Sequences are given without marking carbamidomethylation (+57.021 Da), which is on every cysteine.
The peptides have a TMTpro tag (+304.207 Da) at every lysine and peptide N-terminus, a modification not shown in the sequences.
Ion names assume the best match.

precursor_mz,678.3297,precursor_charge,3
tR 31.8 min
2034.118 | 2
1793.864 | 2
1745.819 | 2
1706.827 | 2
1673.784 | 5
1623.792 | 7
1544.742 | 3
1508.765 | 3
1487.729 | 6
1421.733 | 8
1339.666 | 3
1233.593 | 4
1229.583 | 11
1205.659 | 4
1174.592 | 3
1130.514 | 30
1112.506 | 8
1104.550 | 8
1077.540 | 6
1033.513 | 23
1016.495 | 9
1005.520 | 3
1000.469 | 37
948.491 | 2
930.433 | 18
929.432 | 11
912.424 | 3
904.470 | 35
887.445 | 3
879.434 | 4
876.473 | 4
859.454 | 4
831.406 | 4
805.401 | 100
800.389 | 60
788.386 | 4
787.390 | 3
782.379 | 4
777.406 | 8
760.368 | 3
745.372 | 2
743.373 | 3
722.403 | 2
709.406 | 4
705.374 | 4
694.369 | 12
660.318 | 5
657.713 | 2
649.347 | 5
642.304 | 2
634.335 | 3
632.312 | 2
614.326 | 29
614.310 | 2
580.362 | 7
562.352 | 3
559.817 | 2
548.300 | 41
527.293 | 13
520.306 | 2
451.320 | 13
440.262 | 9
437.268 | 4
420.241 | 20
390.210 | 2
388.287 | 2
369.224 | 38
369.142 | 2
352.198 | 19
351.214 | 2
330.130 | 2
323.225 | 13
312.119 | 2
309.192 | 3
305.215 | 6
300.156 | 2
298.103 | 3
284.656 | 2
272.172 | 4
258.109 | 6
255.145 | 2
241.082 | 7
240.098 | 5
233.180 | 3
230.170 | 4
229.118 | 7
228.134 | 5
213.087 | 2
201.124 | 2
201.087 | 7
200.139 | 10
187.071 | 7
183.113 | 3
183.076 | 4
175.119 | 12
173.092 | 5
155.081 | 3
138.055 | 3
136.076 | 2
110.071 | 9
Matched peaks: 175.119 (y1 +R); 272.172 (y2 +P); 369.224 (y3 +P); 440.262 (y4 +A); 527.293 (y5 +S); 614.326 (y6 +S); 743.373 (y7 +E); 800.389 (y8 +G); 929.432 (y9 +E); 1000.469 (y10 +A); 420.241 (b1 +D); 548.300 (b2 +Q); 805.401 (b4 +EQ); 904.470 (b5 +V); 1033.513 (b6 +E); 1104.550 (b7 +A); 1233.593 (b8 +E); 255.145 (y2-NH3); 351.214 (y3-H2O); 352.198 (y3-NH3); 782.379 (y8-H2O); 660.318 (b3-NH3); 787.390 (b4-H2O); 887.445 (b5-NH3); 520.306 (a2); 649.347 (a3); 777.406 (a4); 876.473 (a5); 1005.520 (a6); 173.092 (EA-CO internal); 183.076 (EA-H2O internal); 187.071 (EG internal); 200.139 (QV-CO internal); 201.087 (EA internal); 201.124 (VE-CO internal); 228.134 (QV internal); 229.118 (VE internal); 240.098 (QE-H2O internal); 258.109 (QE internal); 300.156 (VEA internal); 312.119 (EAE-H2O internal); 330.130 (EAE internal); 305.215 (cleaved tag)
Match: DQEQVEAEGESSAPPR (confident)
Mods: only the fixed ones; Chemical formula: C77[13C]7H134N22[15N]2O34; Share of listed intensity explained: 67%; Cleavages seen: 14 of 15; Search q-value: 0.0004; From protein: DET1- and DDB1-associated protein 1 (Dda1, A0ABK0LTF1); Protein positions: 131-146; Order taken from the database: E3-Q4

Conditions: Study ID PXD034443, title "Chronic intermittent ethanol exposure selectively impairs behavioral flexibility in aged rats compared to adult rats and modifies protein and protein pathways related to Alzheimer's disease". Species: Rattus norvegicus. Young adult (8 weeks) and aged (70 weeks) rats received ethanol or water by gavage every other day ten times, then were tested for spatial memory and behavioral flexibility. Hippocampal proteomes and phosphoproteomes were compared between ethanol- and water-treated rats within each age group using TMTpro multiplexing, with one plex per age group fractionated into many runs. Conditions of this sample: material: hippocampus; time: young adult (8 weeks old at start); tmt mix: ethanol gavage and water gavage rats; fraction: 19. Digestion: trypsin. Spectrometer: Q Exactive HF.